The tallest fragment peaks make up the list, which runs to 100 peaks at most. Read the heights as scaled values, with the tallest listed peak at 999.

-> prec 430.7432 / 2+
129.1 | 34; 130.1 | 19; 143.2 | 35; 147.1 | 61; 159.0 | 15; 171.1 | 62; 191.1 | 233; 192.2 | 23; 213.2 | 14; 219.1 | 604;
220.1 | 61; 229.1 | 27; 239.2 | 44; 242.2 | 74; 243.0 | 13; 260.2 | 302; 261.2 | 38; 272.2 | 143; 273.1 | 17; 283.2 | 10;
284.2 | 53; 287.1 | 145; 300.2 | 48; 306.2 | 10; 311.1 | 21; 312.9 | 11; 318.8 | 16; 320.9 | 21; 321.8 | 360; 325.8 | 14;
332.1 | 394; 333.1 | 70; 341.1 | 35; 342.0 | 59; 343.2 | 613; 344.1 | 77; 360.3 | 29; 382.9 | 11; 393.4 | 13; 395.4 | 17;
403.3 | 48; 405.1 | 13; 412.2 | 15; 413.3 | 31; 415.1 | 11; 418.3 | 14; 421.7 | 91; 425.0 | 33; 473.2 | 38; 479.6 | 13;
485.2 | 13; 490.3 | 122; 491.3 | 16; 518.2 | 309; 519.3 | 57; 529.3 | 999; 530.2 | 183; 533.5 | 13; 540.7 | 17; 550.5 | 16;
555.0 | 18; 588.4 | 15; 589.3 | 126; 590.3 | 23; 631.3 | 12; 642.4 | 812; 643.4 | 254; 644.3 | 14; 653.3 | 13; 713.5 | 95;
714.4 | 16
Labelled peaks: y2 +PR = 272.2 | y3 +A = 343.2 | y4 +W = 529.3 | y5 +L = 642.4 | y5++ = 321.8 | y6 +A = 713.5 | b2 +FA = 219.1 | b3 +L = 332.1 | b4 +W = 518.2 | b5 +A = 589.3 | a2 = 191.1 | a4 = 490.3 | prec-H2O++ = 421.7 | b4 isotope = 519.3 | y4 isotope = 530.2 | b5 isotope = 590.3 | y5 isotope = 643.4 | y6 isotope = 714.4
Peptide call: FALWAPR
Confidence: 99%
Runners-up: none found
Modified residues: none; Theoretical neutral mass: 859.4705 Da; Precursor mass error: +1.6 ppm; Share of listed intensity explained: 74%; Cleavages seen: 5 of 6; Protein: Glycogen debranching protein GlgX (H641_01828, U1FEG1); Location: 28-34; Taxon: Cutibacterium granulosum; Precursor neutral mass: 859.472 Da; Stretches of unproven order: P6-R7

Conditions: Organism of origin: Cutibacterium granulosum DSM 20700. Protease for the digest: trypsin. Run on Orbitrap Fusion Lumos, fragmented with CID. Low-resolution MS/MS; allow 0.5 m/z on fragment masses.